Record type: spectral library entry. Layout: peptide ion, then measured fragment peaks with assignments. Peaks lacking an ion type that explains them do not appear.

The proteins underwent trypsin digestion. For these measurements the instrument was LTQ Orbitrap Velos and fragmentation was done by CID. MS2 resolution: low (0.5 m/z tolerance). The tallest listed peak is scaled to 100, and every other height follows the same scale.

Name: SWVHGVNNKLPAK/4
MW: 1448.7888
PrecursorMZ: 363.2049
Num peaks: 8
246.09 9 a(2)
274.07 11 b(2)
315.20 9 y(3)
393.04 100 y(7)(2+) or y(11)(3+)
428.27 3 y(4)
455.11 33 y(12)(3+)
470.95 10 y(9)(2+)
511.90 3 b(9)(2+)
Certainty: very strong, 99%

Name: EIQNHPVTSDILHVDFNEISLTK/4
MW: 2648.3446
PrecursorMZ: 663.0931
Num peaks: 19
353.12 7 b(3)-H2O
448.26 15 y(4)
449.17 4 y(4) 13C
561.36 12 y(5)
562.40 4 y(5) 13C
611.42 9 y(16)(3+)
690.41 9 y(6)
708.46 9 y(12)(2+)
722.57 8 y(19)(3+)
760.70 100 y(20)(3+)
800.49 8 b(7)-H2O
822.63 9 y(14)(2+)
840.82 9 b(15)-H2O(2+) or y(22)(3+)
866.19 21 y(15)(2+)
914.68 11 b(16)-H2O(2+)
916.77 23 y(16)(2+)
971.74 11 b(17)-H2O(2+)
1014.79 5 y(18)(2+)
1036.26 20 b(18)-H2O(2+)
Certainty: very strong, 99%